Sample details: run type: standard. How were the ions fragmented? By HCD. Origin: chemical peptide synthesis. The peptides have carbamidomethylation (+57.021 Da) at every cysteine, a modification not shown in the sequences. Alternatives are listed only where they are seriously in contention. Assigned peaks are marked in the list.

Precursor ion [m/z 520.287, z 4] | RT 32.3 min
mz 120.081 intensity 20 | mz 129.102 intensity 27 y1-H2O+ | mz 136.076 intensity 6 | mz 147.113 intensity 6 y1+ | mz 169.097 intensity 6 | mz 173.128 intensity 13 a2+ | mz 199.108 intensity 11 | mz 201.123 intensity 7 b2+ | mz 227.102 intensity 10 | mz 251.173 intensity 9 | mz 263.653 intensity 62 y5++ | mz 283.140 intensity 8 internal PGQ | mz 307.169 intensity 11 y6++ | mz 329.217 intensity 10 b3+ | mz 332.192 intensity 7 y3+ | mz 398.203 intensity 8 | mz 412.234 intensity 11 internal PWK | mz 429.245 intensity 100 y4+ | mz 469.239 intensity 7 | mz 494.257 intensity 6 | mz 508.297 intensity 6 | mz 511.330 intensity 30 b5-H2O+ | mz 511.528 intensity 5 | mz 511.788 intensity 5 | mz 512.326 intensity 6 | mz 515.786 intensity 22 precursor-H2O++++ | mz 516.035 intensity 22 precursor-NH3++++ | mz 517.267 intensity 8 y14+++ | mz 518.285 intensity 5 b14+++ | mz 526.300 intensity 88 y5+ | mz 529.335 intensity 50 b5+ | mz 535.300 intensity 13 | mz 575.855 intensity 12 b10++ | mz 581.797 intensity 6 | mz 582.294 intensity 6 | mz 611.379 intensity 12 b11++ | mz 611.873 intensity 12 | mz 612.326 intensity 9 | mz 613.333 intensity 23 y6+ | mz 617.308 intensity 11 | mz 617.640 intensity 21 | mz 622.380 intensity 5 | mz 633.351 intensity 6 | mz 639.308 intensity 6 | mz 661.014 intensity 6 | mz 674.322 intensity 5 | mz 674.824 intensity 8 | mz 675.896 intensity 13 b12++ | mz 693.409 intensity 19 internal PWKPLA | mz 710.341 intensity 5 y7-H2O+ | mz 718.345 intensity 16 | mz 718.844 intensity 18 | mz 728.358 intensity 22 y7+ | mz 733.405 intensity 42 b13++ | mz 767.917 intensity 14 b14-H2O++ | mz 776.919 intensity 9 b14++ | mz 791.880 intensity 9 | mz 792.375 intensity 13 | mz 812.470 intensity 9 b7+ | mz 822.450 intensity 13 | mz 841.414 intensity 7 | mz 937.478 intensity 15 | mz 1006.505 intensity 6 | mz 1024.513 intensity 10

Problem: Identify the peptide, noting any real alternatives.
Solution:
1) SLKTVPWKPLAEDSPPGQK (firm, 99%)

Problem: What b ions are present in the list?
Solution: b2, b3, b5, b7, b10, b11, b12, b13 and b14.

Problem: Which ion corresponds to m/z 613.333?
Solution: What appears at m/z 613.333 is y6+, namely the last 6 residues (SPPGQK), charge 1+.